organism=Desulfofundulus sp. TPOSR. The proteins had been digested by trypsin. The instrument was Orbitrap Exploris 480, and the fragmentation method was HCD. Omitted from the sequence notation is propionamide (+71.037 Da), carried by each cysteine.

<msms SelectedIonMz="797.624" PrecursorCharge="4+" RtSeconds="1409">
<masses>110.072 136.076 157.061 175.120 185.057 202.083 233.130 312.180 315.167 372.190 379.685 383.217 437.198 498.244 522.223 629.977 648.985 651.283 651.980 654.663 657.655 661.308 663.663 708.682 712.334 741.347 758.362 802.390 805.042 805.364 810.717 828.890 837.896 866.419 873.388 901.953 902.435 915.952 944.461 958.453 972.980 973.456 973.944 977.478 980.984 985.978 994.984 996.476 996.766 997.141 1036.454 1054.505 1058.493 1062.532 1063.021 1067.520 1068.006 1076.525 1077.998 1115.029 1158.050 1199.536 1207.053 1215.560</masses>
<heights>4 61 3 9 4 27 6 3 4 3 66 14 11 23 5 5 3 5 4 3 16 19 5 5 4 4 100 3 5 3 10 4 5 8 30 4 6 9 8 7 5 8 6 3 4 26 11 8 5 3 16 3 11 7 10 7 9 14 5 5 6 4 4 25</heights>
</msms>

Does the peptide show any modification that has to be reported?
No reportable modification.

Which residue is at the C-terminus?
Residue: arginine (R).

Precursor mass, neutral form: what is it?
A neutral mass of 3186.467 Da follows from (m/z − 1.00728) × 4.

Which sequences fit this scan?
{"SNLGLTHHMFGRDHAGVGTYYDPYDAHR": "99%"}

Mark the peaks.
H immonium 110.072, Y immonium 136.076, y1 175.120, b2-NH3 185.057, b2 202.083, y2 312.180, b3 315.167, b4 372.190, y6^2 379.685, y3 383.217, y7^2 437.198, y4 498.244, b18^3 629.977, y5 661.308, b19^3 663.663, y6 758.362, b14^2 802.390, b22^3 810.717, b15-H2O^2 828.890, b15^2 837.896, b16^2 866.419, y7 873.388, b17^2 915.952, b18^2 944.461, y25^3 958.453, b19-H2O^2 985.978, b19^2 994.984, y8 1036.454, b20-H2O^2 1067.520, b20-NH3^2 1068.006, b20^2 1076.525, b21^2 1158.050, b22-NH3^2 1207.053, b22^2 1215.560

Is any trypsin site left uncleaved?
Cleavage did not occur after R12; the total is 1.

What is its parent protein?
sulfate adenylyltransferase (SAMN02745219_03055, A0A1M6L4S9, Desulfofundulus thermosubterraneus), residues 288 to 315.